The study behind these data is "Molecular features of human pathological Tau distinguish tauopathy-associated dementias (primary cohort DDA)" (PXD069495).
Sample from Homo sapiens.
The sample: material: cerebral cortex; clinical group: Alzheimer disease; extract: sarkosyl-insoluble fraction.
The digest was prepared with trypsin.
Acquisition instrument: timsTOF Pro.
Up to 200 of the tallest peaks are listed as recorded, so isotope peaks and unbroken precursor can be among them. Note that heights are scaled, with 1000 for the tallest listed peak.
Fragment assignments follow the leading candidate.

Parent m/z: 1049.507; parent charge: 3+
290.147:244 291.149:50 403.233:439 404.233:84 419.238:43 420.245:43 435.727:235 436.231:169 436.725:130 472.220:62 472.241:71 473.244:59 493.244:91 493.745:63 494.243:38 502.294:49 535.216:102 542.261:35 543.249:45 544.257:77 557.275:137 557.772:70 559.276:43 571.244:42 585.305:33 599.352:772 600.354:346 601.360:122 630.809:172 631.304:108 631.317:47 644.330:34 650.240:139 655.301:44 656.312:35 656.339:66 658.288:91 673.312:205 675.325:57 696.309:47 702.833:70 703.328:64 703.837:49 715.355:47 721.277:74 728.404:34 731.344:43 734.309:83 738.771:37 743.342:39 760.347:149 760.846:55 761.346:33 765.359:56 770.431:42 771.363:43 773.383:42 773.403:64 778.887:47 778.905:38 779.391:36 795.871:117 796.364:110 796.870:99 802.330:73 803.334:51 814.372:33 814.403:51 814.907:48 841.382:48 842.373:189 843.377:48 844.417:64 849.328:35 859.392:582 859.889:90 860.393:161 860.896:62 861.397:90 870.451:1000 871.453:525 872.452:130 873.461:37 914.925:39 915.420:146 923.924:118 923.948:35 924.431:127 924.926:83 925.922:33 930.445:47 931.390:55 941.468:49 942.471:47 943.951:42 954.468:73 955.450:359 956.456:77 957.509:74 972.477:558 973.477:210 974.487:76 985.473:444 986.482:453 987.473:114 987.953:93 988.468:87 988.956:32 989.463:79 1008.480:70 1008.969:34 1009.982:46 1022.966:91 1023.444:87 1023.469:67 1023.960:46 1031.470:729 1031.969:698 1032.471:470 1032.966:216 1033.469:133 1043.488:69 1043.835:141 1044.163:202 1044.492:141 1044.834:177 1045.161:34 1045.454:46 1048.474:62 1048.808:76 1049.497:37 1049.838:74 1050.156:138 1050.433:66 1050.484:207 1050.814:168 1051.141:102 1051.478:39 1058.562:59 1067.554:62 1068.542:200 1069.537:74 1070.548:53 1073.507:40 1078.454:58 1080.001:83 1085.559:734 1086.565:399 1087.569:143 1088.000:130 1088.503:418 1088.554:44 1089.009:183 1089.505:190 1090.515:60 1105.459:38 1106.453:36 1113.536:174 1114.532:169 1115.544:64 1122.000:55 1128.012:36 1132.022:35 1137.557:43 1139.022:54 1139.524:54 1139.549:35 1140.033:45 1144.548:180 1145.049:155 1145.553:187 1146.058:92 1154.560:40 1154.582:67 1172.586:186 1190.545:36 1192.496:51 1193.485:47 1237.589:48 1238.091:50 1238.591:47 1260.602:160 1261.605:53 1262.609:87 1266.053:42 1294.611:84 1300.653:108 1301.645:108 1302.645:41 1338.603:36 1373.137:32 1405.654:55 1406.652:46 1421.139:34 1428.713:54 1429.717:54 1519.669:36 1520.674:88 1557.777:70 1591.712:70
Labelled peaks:
  290.147 y2
  291.149 y2 13C
  403.233 y3
  404.233 y3 13C
  435.727 y7++
  436.231 y7++ 13C
  472.241 b4
  493.244 y8++
  493.745 y8++ 13C
  494.243 y8++ 13C2
  502.294 y4
  557.275 y9++
  557.772 y9++ 13C
  559.276 b5
  599.352 y5
  600.354 y5 13C
  601.360 y5 13C2
  630.809 y10++
  655.301 b6-H2O
  673.312 b6
  702.833 y12++
  703.328 y12++ 13C
  760.347 y13++
  760.846 y13++ 13C
  761.346 y13++ 13C2
  773.403 y6
  795.871 y14++
  841.382 b7-H2O
  842.373 b7-NH3
  843.377 b7-NH3 13C
  859.392 b7
  860.393 b7 13C
  861.397 b7 13C2
  870.451 y7
  871.453 y7 13C
  872.452 y7 13C2
  873.461 y7 13C3
  914.925 y16-H2O++
  915.420 y16-NH3++
  923.924 y16++
  924.431 y16++ 13C
  924.926 y16++ 13C2
  954.468 b8-H2O
  955.450 b8-NH3
  956.456 b8-NH3 13C
  972.477 b8
  973.477 b8 13C
  974.487 b8 13C2
  985.473 y8
  986.482 y8 13C
  987.953 y17++
  1022.966 y18-NH3++
  1023.469 y18-NH3++ 13C
  1031.470 y18++
  1031.969 y18++ 13C
  1032.471 y18++ 13C2
  1032.966 y18++ 13C3
  1043.488 p-H2O+++
  1043.835 p-NH3+++
  1044.163 p-NH3+++ 13C
  1044.492 p-NH3+++ 13C2
  1044.834 p-NH3+++ 13C3
  1049.497 p+++
  1049.838 p+++ 13C
  1067.554 b9-H2O
  1068.542 b9-NH3
  1069.537 b9-NH3 13C
  1070.548 b9-NH3 13C2
  1085.559 b9
  1086.565 b9 13C
  1087.569 b9 13C2
  1088.000 y19++
  1113.536 y9
  1114.532 y9 13C
  1115.544 y9 13C2
  1144.548 y20++
  1145.049 y20++ 13C
  1145.553 y20++ 13C2
  1146.058 y20++ 13C3
  1154.582 b10-H2O
  1172.586 b10
  1237.589 y21++
  1238.091 y21++ 13C
  1238.591 y21++ 13C2
  1260.602 y10
  1261.605 y10 13C
  1294.611 y22++
  1300.653 b11
  1428.713 b12
  1429.717 b12 13C
  1519.669 y13
Top hit: LQETSNWLLSQQQADGSFQDPC[Propionamide]PVLDR - near certain, 99%
PTMs: propionamide on C22 | Elemental formula: C135H208N38O47S | Share of listed intensity explained: 70% | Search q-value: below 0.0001 | Organism: Homo sapiens